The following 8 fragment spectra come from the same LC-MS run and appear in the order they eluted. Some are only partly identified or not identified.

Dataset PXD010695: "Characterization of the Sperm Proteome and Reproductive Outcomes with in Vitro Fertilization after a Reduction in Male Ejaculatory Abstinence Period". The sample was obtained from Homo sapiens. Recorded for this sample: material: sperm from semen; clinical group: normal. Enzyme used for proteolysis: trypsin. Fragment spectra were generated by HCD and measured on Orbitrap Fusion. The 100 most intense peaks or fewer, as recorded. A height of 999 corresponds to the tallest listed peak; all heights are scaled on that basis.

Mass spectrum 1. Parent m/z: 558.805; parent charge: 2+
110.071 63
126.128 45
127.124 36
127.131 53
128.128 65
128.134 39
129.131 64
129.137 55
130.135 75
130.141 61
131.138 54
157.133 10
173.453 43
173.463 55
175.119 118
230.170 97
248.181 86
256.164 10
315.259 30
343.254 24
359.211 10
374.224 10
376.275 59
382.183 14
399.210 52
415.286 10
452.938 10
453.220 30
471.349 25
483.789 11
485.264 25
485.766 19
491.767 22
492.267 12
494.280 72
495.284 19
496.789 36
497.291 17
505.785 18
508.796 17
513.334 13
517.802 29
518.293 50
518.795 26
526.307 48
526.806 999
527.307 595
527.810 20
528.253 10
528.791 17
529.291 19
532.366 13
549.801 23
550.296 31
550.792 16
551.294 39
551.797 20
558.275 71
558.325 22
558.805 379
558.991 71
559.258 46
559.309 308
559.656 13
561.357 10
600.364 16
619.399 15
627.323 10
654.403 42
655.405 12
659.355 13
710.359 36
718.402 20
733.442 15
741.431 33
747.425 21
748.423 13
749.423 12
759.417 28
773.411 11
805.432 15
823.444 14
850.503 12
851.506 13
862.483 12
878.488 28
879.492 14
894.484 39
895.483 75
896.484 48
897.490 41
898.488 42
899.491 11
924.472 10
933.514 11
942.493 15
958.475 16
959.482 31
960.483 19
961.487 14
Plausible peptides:
- (tmt)-LM(ox)DLSHR, 40%
- (tmt)-LM(ox)VESHR, 20%
Different peptides fit this precursor.
Fragment assignments under the best match:
- imm(H), 110.071
- reporter, 126.128
- reporter, 127.124
- reporter, 127.131
- reporter, 128.128
- reporter, 128.134
- reporter, 129.131
- reporter, 129.137
- reporter, 130.135
- reporter, 130.141
- reporter, 131.138
- y1, 175.119
- tag ion, 230.170
- a1, 315.259
- b1, 343.254
- y3-NH3, 382.183
- y3, 399.210
- y4-H2O, 494.280
- y4-H2O isotope, 495.284
- parent-CH4SO++, 526.806
- parent-CH4SO++ isotope, 527.307
- parent-CH4SO++ 2nd isotope, 527.810
- parent-H2O++, 549.801
- parent-NH3++, 550.296
- parent++, 558.805
- parent++ isotope, 559.309
- y5, 627.323
- b4-CH4SO, 654.403
- b4-CH4SO isotope, 655.405
- y6-CH4SO, 710.359
- b4, 718.402
- b5-CH4SO, 741.431
- b5, 805.432
- b6-CH4SO, 878.488
- b6-CH4SO isotope, 879.492
- b6-H2O, 924.472
- b6, 942.493

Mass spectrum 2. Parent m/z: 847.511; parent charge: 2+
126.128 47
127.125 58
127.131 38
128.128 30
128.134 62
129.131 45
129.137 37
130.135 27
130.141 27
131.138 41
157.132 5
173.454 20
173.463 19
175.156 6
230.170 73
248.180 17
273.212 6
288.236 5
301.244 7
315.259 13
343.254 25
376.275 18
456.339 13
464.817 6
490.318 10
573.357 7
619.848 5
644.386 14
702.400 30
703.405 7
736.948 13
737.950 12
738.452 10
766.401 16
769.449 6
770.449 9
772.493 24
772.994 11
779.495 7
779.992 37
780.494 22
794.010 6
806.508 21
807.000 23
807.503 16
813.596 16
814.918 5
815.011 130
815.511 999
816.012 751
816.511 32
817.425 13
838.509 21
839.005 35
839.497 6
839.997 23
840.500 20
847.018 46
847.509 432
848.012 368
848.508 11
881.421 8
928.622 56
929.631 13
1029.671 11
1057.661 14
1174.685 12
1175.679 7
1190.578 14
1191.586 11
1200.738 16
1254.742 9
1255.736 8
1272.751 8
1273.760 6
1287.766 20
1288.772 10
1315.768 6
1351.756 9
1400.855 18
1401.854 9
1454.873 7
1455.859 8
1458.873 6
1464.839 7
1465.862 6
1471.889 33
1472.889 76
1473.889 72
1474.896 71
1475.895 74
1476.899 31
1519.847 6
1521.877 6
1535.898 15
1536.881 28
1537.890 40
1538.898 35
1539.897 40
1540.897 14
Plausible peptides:
- (tmt)-ILK(tmt)DEM(ox)NK(tmt), 90%
Chemical formula: C66[13C]12H135N14[15N]3O21S; Calculated mass: 1693.0053 Da; Share of listed intensity explained: 74%; Organism: Homo sapiens
Fragment assignments:
- reporter, 126.128
- reporter, 127.125
- reporter, 127.131
- reporter, 128.128
- reporter, 128.134
- reporter, 129.131
- reporter, 129.137
- reporter, 130.135
- reporter, 130.141
- reporter, 131.138
- tag ion, 230.170
- a1, 315.259
- b1, 343.254
- y1, 376.275
- b2, 456.339
- b4++, 464.817
- y2, 490.318
- y3-CH4SO, 573.357
- y6++, 619.848
- y4-CH4SO, 702.400
- y4-CH4SO isotope, 703.405
- y4, 766.401
- b3, 813.596
- parent-CH4SO++, 815.511
- parent-CH4SO++ isotope, 816.012
- parent-CH4SO++ 2nd isotope, 816.511
- y5-CH4SO, 817.425
- parent-H2O++, 838.509
- parent-H2O++ isotope, 839.005
- parent++, 847.509
- parent++ isotope, 848.012
- parent++ 2nd isotope, 848.508
- y5, 881.421
- b4, 928.622
- b4 isotope, 929.631
- a5, 1029.671
- b5, 1057.661
- y6-CH4SO, 1174.685
- y6-CH4SO isotope, 1175.679
- b7-CH4SO, 1254.742
- b7-CH4SO isotope, 1255.736
- y7-CH4SO, 1287.766
- y7-CH4SO isotope, 1288.772
- y7, 1351.756

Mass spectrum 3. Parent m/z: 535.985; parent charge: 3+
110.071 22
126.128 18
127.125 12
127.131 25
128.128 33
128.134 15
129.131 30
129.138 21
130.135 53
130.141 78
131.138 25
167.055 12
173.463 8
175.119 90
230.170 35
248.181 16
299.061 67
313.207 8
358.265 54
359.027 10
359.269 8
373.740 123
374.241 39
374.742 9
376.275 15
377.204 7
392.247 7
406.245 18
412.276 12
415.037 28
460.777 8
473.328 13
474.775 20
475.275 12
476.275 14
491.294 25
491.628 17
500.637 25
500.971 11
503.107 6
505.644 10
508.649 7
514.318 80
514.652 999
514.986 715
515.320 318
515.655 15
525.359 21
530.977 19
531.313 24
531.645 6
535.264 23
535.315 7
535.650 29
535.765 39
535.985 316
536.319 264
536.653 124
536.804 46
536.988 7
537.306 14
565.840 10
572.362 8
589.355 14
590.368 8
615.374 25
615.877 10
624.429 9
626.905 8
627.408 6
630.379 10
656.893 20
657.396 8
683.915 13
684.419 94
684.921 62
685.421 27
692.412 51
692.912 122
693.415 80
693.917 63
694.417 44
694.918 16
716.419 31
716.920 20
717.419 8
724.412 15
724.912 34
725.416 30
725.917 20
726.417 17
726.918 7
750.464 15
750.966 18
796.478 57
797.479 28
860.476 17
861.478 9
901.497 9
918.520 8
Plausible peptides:
- (tmt)-M(ox)VLVGDVK(tmt)DR, 90%
Chemical formula: C64[13C]8H126N16[15N]2O20S; Calculated mass: 1604.9326 Da; Share of listed intensity explained: 71%
Fragment assignments:
- reporter, 126.128
- reporter, 127.125
- reporter, 127.131
- reporter, 128.128
- reporter, 128.134
- reporter, 129.131
- reporter, 129.138
- reporter, 130.135
- reporter, 130.141
- reporter, 131.138
- y1, 175.119
- tag ion, 230.170
- y4++, 373.740
- y4++ isotope, 374.241
- y4++ 2nd isotope, 374.742
- b1, 377.204
- b2-CH4SO, 412.276
- b2, 476.275
- parent-CH4SO+++, 514.652
- parent-CH4SO+++ isotope, 514.986
- parent-CH4SO+++ 2nd isotope, 515.320
- parent-CH4SO+++ 3rd isotope, 515.655
- b3-CH4SO, 525.359
- parent+++, 535.985
- parent+++ isotope, 536.319
- parent+++ 2nd isotope, 536.653
- parent+++ 3rd isotope, 536.988
- y8++, 565.840
- b3, 589.355
- y9++, 615.374
- y9++ isotope, 615.877
- b4-CH4SO, 624.429
- y3-NH3, 630.379
- b9++, 716.419
- b9++ isotope, 716.920
- b9++ 2nd isotope, 717.419
- b6-CH4SO, 796.478
- b6-CH4SO isotope, 797.479
- b6, 860.476
- b6 isotope, 861.478
- y6-NH3, 901.497
- y6, 918.520

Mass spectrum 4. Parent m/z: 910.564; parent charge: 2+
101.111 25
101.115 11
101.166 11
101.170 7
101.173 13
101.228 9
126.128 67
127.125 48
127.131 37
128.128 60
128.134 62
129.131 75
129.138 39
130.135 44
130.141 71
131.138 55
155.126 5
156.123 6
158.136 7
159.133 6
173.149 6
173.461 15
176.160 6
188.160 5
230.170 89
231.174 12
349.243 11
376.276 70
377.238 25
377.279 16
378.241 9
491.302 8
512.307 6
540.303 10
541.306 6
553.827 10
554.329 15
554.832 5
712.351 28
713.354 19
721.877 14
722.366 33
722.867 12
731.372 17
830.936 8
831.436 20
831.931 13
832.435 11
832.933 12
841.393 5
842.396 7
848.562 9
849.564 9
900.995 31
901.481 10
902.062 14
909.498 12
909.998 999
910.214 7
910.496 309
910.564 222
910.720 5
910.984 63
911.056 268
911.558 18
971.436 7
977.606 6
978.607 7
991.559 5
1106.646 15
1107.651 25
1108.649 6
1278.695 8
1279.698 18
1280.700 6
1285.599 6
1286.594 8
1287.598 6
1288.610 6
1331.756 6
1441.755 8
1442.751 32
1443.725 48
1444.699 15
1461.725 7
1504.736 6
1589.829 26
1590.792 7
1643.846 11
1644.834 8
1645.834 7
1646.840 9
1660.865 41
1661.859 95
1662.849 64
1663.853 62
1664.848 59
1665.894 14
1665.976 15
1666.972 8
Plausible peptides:
- (tmt)-LK(tmt)ETSENALK(tmt), 90%
Chemical formula: C72[13C]12H145N16[15N]3O24; Calculated mass: 1819.1023 Da; Share of listed intensity explained: 26%; Organism: Homo sapiens
Fragment assignments:
- reporter, 126.128
- reporter, 127.125
- reporter, 127.131
- reporter, 128.128
- reporter, 128.134
- reporter, 129.131
- reporter, 129.138
- reporter, 130.135
- reporter, 130.141
- reporter, 131.138
- tag ion, 230.170
- tag ion isotope, 231.174
- y1, 376.276
- y1 isotope, 377.279
- parent++, 910.564
- y7, 991.559
- b8, 1331.756
Probable second peptide in the scan: (tmt)-FYGDEEK(tmt)DK(tmt) (2+), giving y2 491.302, b2 540.303, b4 712.351, b5 841.393, y3 848.562, y4 977.606, y5 1106.646, y7 1278.695, y8 1441.755

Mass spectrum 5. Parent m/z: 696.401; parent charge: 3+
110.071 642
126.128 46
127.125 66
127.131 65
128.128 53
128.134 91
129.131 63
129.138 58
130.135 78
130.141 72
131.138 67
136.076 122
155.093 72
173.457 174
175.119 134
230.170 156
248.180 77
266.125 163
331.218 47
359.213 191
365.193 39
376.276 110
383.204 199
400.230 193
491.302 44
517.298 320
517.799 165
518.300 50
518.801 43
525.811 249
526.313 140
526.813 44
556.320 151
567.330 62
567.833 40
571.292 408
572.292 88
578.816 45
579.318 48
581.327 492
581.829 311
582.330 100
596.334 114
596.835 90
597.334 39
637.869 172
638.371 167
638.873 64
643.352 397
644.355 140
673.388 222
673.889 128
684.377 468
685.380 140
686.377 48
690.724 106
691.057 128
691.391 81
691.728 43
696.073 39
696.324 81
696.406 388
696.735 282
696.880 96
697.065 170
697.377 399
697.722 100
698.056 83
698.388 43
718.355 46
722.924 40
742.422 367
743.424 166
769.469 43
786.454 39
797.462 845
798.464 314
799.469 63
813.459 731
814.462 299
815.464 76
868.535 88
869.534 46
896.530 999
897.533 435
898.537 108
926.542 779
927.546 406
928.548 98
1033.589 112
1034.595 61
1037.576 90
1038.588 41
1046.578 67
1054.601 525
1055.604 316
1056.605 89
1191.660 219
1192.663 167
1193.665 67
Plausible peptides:
- (tmt)-EPDILVHQLAVSGVPQR, 99%
Chemical formula: C90[13C]4H156N25[15N]O27; Calculated mass: 2086.1738 Da; Share of listed intensity explained: 83%; Organism: Homo sapiens
Fragment assignments:
- imm(H), 110.071
- reporter, 126.128
- reporter, 127.125
- reporter, 127.131
- reporter, 128.128
- reporter, 128.134
- reporter, 129.131
- reporter, 129.138
- reporter, 130.135
- reporter, 130.141
- reporter, 131.138
- y1, 175.119
- tag ion, 230.170
- int HQ, 266.125
- a1, 331.218
- b1, 359.213
- int VHQ, 365.193
- y3-NH3, 383.204
- y3, 400.230
- b7++, 517.298
- b7++ isotope, 517.799
- b7++ 2nd isotope, 518.300
- b7++ 3rd isotope, 518.801
- y5, 556.320
- b3, 571.292
- b3 isotope, 572.292
- b8++, 581.327
- b8++ isotope, 581.829
- b8++ 2nd isotope, 582.330
- y11++, 596.334
- y11++ isotope, 596.835
- y11++ 2nd isotope, 597.334
- b9++, 637.869
- b9++ isotope, 638.371
- b9++ 2nd isotope, 638.873
- y6, 643.352
- y6 isotope, 644.355
- b10++, 673.388
- b10++ isotope, 673.889
- b4, 684.377
- b4 isotope, 685.380
- b4 2nd isotope, 686.377
- parent-NH3+++, 690.724
- parent-NH3+++ isotope, 691.057
- parent-NH3+++ 2nd isotope, 691.391
- parent-NH3+++ 3rd isotope, 691.728
- b11++, 722.924
- y7, 742.422
- y7 isotope, 743.424
- a5, 769.469
- b5, 797.462
- b5 isotope, 798.464
- b5 2nd isotope, 799.469
- y8, 813.459
- y8 isotope, 814.462
- y8 2nd isotope, 815.464
- a6, 868.535
- a6 isotope, 869.534
- b6, 896.530
- b6 isotope, 897.533
- b6 2nd isotope, 898.537
- y9, 926.542
- y9 isotope, 927.546
- y9 2nd isotope, 928.548
- b7, 1033.589
- b7 isotope, 1034.595
- y10-NH3, 1037.576
- y10-NH3 isotope, 1038.588
- y10, 1054.601
- y10 isotope, 1055.604
- y10 2nd isotope, 1056.605
- y11, 1191.660
- y11 isotope, 1192.663
- y11 2nd isotope, 1193.665

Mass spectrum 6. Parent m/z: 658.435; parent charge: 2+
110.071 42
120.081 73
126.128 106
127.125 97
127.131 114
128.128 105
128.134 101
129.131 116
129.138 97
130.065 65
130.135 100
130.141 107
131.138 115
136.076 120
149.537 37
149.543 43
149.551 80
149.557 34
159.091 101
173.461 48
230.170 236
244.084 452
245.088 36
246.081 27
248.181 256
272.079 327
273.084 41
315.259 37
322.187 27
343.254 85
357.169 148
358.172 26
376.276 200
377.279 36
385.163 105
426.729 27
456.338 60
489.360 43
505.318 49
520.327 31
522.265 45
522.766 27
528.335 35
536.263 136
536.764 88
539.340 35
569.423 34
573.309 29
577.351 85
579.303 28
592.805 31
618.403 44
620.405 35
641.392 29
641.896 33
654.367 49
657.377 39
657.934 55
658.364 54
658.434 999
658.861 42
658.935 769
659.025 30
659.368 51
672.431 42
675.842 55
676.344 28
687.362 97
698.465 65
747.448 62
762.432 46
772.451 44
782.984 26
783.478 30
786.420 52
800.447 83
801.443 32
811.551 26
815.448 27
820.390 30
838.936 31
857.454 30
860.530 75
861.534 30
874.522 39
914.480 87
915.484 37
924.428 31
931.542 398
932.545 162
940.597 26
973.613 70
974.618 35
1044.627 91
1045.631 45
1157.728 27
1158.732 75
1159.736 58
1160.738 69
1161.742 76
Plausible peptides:
- (tmt)-LILEIEK(tmt), 85%
Chemical formula: C56[13C]8H112N10[15N]2O16; Calculated mass: 1314.8528 Da; Share of listed intensity explained: 44%
Fragment assignments:
- reporter, 126.128
- reporter, 127.125
- reporter, 127.131
- reporter, 128.128
- reporter, 128.134
- reporter, 129.131
- reporter, 129.138
- reporter, 130.135
- reporter, 130.141
- reporter, 131.138
- tag ion, 230.170
- a1, 315.259
- b1, 343.254
- y1, 376.276
- y1 isotope, 377.279
- b2, 456.338
- y2, 505.318
- b3, 569.423
- y3, 618.403
- parent++, 658.434
- parent++ isotope, 658.935
- b4, 698.465
- y4, 747.448
- b5, 811.551
- y5, 860.530
- y5 isotope, 861.534
- b6, 940.597
- y6, 973.613
- y6 isotope, 974.618

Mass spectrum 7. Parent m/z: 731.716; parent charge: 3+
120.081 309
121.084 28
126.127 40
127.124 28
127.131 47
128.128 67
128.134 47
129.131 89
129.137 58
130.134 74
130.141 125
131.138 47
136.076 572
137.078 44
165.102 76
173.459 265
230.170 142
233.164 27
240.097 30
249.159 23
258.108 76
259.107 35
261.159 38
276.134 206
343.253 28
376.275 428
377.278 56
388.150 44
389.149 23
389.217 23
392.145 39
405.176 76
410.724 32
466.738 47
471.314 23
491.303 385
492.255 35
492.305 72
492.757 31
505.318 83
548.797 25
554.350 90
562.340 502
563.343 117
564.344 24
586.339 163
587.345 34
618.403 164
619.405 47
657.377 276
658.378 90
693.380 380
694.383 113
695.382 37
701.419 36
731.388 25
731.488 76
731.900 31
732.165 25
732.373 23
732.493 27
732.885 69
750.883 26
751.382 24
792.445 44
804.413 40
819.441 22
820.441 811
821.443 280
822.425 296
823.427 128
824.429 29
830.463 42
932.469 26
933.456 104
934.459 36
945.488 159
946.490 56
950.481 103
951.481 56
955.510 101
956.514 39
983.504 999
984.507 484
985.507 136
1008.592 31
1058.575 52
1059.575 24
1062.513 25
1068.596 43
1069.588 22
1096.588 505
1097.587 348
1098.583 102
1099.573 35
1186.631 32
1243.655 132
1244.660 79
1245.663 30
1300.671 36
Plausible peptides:
- (tmt)-LQDAYYIFQEMADK(tmt), 99%
Chemical formula: C95[13C]8H155N19[15N]2O29S; Calculated mass: 2192.1229 Da; Share of listed intensity explained: 84%; Organism: Homo sapiens
Fragment assignments:
- imm(F), 120.081
- imm(F) isotope, 121.084
- reporter, 126.127
- reporter, 127.124
- reporter, 127.131
- reporter, 128.128
- reporter, 128.134
- reporter, 129.131
- reporter, 129.137
- reporter, 130.134
- reporter, 130.141
- reporter, 131.138
- imm(Y), 136.076
- imm(Y) isotope, 137.078
- tag ion, 230.170
- int IF-CO, 233.164
- int QE-H2O, 240.097
- int QE, 258.108
- int IF, 261.159
- int FQ, 276.134
- b1, 343.253
- y1, 376.275
- y1 isotope, 377.278
- int QEM, 389.149
- int IFQ, 389.217
- int FQE, 405.176
- y6-H2O++, 466.738
- b2, 471.314
- y2, 491.303
- y2 isotope, 492.305
- y3, 562.340
- y3 isotope, 563.343
- y3 2nd isotope, 564.344
- b3, 586.339
- b3 isotope, 587.345
- b4, 657.377
- b4 isotope, 658.378
- y4, 693.380
- y4 isotope, 694.383
- y4 2nd isotope, 695.382
- a5, 792.445
- b5, 820.441
- b5 isotope, 821.443
- y5, 822.425
- y5 isotope, 823.427
- y5 2nd isotope, 824.429
- y6-H2O, 932.469
- y6-NH3, 933.456
- y6-NH3 isotope, 934.459
- y6, 950.481
- y6 isotope, 951.481
- a6, 955.510
- a6 isotope, 956.514
- b6, 983.504
- b6 isotope, 984.507
- b6 2nd isotope, 985.507
- a7, 1068.596
- b7, 1096.588
- b7 isotope, 1097.587
- b7 2nd isotope, 1098.583
- b8, 1243.655
- b8 isotope, 1244.660
- b8 2nd isotope, 1245.663

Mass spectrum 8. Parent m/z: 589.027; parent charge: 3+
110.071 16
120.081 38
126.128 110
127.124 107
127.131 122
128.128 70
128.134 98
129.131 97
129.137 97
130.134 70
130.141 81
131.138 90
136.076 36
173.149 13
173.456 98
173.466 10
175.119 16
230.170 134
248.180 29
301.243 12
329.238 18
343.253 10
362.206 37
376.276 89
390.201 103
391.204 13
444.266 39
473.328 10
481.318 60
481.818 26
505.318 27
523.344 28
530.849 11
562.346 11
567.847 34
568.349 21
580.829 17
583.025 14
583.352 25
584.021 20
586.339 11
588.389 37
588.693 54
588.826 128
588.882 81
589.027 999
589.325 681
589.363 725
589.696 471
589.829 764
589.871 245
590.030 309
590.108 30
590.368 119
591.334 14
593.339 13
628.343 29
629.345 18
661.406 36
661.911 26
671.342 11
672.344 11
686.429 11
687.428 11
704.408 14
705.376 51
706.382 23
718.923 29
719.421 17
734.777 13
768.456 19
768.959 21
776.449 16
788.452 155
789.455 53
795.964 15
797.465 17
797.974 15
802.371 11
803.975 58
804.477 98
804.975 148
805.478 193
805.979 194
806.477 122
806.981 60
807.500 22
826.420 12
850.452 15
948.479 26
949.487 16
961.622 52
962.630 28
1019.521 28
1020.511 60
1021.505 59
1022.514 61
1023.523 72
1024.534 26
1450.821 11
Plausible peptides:
- (tmt)-VDFNVPMK(tmt)K(tmt), 99%
Chemical formula: C73[13C]12H140N15[15N]3O19S; Calculated mass: 1764.0576 Da; Share of listed intensity explained: 49%; Organism: Homo sapiens
Fragment assignments:
- imm(F), 120.081
- reporter, 126.128
- reporter, 127.124
- reporter, 127.131
- reporter, 128.128
- reporter, 128.134
- reporter, 129.131
- reporter, 129.137
- reporter, 130.134
- reporter, 130.141
- reporter, 131.138
- tag ion, 230.170
- a1, 301.243
- b1, 329.238
- y1, 376.276
- b2, 444.266
- y4++, 481.318
- y4++ isotope, 481.818
- y5++, 530.849
- parent-H2O+++, 583.025
- parent-NH3+++, 583.352
- parent+++, 589.027
- parent+++ isotope, 589.363
- parent+++ 2nd isotope, 589.696
- parent+++ 3rd isotope, 590.030
- b3, 591.334
- y7++, 661.406
- y7++ isotope, 661.911
- b4, 705.376
- b4 isotope, 706.382
- y8++, 718.923
- y8++ isotope, 719.421
- y4, 961.622
- y4 isotope, 962.630